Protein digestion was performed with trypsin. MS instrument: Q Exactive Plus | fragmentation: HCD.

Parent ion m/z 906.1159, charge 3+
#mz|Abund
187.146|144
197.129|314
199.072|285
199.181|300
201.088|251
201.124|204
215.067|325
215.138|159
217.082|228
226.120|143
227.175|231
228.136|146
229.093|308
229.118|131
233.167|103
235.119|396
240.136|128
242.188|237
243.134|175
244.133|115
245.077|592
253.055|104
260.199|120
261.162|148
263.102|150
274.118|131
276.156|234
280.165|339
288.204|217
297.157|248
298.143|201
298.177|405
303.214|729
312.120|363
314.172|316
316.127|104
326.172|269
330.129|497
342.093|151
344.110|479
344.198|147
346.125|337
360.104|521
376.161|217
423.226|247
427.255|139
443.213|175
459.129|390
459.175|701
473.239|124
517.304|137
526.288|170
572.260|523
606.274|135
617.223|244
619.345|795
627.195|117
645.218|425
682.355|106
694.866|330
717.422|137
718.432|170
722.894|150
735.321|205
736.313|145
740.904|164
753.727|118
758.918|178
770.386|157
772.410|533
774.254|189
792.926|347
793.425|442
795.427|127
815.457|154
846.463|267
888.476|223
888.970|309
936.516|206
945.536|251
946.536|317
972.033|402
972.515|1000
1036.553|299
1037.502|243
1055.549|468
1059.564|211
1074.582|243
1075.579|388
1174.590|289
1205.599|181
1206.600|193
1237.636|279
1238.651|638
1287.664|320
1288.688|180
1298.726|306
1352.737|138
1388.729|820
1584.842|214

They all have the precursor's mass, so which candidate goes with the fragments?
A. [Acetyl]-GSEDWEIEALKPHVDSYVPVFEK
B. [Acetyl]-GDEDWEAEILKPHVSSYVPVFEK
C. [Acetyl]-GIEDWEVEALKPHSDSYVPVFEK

Best fit: B
b and y ions matched to peaks: 4 for A, 16 for B and 3 for C.

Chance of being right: 0.99
Labelled peaks: 215.067 -> b2, 276.156 -> y2, 312.120 -> int(EAE-H2O), 314.172 -> int(AEI), 330.129 -> int(EAE), 342.093 -> int(DED-H2O), 344.110 -> b3, 344.198 -> int(PVF), 360.104 -> int(DED), 423.226 -> y3, 427.255 -> int(AEIL), 443.213 -> int(EAEI), 459.129 -> b4, 473.239 -> int(PVFE), 617.223 -> a5, 619.345 -> y5, 627.195 -> b5-H2O, 645.218 -> b5, 694.866 -> y12++, 758.918 -> y13++, 774.254 -> b6, 815.457 -> y14++, 936.516 -> y16++, 972.033 -> y17++, 1036.553 -> y18++, 1055.549 -> y9, 1388.729 -> y12